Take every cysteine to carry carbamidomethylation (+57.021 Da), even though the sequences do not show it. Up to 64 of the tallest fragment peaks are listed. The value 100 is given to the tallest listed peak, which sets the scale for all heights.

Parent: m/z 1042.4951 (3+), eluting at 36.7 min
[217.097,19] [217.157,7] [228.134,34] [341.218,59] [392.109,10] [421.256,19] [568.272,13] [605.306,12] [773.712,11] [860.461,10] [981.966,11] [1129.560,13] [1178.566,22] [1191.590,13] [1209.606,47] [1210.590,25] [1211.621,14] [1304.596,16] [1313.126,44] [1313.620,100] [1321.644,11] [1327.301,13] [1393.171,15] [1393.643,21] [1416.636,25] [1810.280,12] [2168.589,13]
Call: NLLCPSSPFFFNTLYDPYREGADFVR (0.60)
Neutral mass: 3124.463 Da
Matched peaks:
228.134 → b2
341.218 → b3
421.256 → y3
605.306 → y10(2+)
981.966 → y16(2+)
1191.590 → y10-H2O
1209.606 → y10
1304.596 → y22-NH3(2+)
1313.126 → y22(2+)
1313.620 → y22(2+) iso1

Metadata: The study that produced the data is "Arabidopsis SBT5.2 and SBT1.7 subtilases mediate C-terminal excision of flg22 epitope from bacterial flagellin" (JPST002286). Sample details: organism: Arabidopsis thaliana; strain: Columbia; material: native 2D gel piece of submerged culture medium; genotype: wild type; medium: B5 liquid medium with 1% sucrose; extract: in-gel Lys-C/trypsin digest. The peptides result from digestion with trypsin. Acquisition: HCD on Q Exactive.